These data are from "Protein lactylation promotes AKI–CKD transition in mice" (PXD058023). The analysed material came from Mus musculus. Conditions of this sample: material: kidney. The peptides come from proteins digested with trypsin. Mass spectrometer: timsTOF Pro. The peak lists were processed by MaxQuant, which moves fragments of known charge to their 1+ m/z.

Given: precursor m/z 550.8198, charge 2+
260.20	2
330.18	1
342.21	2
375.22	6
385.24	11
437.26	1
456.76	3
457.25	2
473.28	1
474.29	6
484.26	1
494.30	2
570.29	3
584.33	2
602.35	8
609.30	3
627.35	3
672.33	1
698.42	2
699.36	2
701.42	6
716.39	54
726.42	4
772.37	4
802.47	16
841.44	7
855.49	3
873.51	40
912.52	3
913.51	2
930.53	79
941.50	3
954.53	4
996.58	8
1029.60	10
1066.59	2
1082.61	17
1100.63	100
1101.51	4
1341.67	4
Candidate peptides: {"AVK[hydroxyisobutyryl]NQVDLK": "90%"}
Mods: hydroxyisobutyrylation on K3 | Mass error: +1.2 ppm | Explained intensity: 71% | Source protein: Na(+)/H(+) exchange regulatory cofactor NHE-RF3 (Pdzk1, Q9JIL4) | Residues: 95-103 | Observed mass: 1099.625 Da
Peak annotations: 260.20 = y2, 375.22 = y3, 385.24 = b3, 456.76 = y7-H2O^2, 457.25 = y7-NH3^2, 474.29 = y4, 602.35 = y5, 627.35 = b5, 698.42 = a6, 699.36 = y6-NH3, 716.39 = y6, 726.42 = b6, 841.44 = b7, 912.52 = y7-H2O, 913.51 = y7-NH3, 930.53 = y7, 954.53 = b8, 1029.60 = y8, 1100.63 = parent